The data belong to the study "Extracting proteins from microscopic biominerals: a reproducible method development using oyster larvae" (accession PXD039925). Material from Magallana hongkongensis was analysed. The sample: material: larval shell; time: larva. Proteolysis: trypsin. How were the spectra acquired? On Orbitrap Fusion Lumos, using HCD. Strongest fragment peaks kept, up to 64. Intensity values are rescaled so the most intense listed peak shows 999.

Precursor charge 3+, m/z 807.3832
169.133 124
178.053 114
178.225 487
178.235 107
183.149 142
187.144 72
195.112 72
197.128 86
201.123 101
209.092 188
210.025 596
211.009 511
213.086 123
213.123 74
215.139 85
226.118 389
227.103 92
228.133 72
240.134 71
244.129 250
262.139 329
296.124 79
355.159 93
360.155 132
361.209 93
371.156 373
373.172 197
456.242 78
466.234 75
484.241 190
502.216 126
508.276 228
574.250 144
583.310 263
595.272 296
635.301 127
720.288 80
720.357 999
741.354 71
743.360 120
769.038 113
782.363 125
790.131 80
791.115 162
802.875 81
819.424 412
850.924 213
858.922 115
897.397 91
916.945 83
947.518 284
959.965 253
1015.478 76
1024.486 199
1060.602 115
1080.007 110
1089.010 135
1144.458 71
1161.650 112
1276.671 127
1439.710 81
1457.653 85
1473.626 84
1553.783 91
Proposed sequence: DKEESMFNYDTLKVPDFVDK - almost certain, 99%
Theoretical neutral mass: 2419.1253 Da
Bond coverage: 15 of 19
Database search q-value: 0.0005
Source protein: Peptidase M12B domain-containing protein (A0A8W8LEN4)
Location: 206-225
Residues the ladder does not order: S5-M6, N8-Y9, P15-D16, D19-K20
Assignments: int VP-CO (169.133), int TL-CO (187.144), int VP (197.128), int PD (213.086), int TL (215.139), b2-H2O (226.118), b2-NH3 (227.103), b2 (244.129), y2 (262.139), b3-H2O (355.159), int PDF (360.155), y3 (361.209), b3 (373.172), b4 (502.216), y4 (508.276), int PDFVD (574.250), b6 (720.288), y6 (720.357), y19^3 (769.038), y7 (819.424), y14^2 (850.924), y8 (947.518), y16^2 (959.965), y17-H2O^2 (1015.478), y17^2 (1024.486), y9 (1060.602), b18^2 (1080.007), y18^2 (1089.010), b9 (1144.458), y10 (1161.650), y11 (1276.671), b12 (1473.626), y13 (1553.783)